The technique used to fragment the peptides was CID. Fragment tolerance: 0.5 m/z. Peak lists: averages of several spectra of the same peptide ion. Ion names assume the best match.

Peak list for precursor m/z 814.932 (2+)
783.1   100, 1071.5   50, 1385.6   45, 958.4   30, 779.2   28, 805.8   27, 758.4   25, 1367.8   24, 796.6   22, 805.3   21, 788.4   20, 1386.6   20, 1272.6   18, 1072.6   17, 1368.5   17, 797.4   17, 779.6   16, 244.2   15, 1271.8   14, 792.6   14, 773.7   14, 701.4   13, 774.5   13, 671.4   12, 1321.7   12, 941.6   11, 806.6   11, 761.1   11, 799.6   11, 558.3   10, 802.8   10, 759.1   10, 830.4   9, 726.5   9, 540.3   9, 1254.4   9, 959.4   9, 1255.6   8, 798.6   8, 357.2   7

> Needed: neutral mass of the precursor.
Computed: 1627.849 Da. Method: (m/z − 1.00728) × 2.

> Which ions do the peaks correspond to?
244.2 = y_2 +PK, 357.2 = y_3 +I, 701.4 = y_6 +NTE, 830.4 = y_7 +E, 958.4 = y_8 +Q, 1071.5 = y_9 +L, 1271.8 = y_11 +SL, 758.4 = y_13(2+) +PM(ox), 558.3 = b_5, 671.4 = b_6 +L, 799.6 = b_7 +Q, 1272.6 = b_11, 1385.6 = b_12 +I, 540.3 = b_5-18, 1367.8 = b_12-18, 805.8 = parent-18(2+), 959.4 = y_8 M+1, 1072.6 = y_9 M+1, 1386.6 = b_12 M+1

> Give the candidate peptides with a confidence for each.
{"LPM(ox)SLLQENTEIPK": "99%"}

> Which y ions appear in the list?
y2, y3, y6, y7, y8, y9, y11 and y13.

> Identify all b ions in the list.
b5, b6, b7, b11 and b12.

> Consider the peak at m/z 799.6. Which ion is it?
m/z 799.6 is labelled b_7, which refers to the first 7 residues (LPMSLLQ), charge 1+.